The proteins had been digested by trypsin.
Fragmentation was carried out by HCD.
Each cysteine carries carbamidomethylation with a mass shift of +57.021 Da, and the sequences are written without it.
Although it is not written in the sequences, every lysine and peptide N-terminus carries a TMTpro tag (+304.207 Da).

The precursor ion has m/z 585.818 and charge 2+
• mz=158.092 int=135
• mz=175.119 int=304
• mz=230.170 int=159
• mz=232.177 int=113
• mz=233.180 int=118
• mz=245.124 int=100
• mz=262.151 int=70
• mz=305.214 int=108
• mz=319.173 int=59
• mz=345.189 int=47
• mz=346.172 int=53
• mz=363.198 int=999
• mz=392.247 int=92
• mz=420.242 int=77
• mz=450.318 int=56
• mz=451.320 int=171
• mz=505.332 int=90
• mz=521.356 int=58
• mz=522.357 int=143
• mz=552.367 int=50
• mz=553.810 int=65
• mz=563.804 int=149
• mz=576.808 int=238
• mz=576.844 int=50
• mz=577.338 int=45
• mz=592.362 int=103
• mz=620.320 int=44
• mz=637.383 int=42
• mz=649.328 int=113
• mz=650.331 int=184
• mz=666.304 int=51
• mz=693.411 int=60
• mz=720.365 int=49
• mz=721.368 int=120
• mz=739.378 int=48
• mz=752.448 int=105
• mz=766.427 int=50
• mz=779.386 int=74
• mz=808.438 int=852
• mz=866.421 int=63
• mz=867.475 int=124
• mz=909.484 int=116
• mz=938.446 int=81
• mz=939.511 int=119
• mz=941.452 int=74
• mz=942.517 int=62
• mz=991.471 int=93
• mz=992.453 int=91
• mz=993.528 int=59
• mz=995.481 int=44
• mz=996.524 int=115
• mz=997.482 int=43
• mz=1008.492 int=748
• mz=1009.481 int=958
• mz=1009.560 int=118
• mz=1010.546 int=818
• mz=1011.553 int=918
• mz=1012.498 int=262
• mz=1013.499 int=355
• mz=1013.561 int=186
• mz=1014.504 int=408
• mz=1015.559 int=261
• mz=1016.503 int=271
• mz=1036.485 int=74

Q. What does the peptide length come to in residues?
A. It has 8 residues.

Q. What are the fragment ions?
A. 158.092 = y1-NH3 | 175.119 = y1 | 245.124 = y2-NH3 | 262.151 = y2 | 305.214 = whole tag | 345.189 = y3-H2O | 346.172 = y3-NH3 | 363.198 = y3 | 392.247 = b1 | 505.332 = b2 | 576.808 = precursor-H2O++ | 592.362 = b3 | 666.304 = y6 | 693.411 = b4 | 779.386 = y7 | 808.438 = b5 | 909.484 = b6 | 996.524 = b7

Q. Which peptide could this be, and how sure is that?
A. SLSTDTSR, probability 99%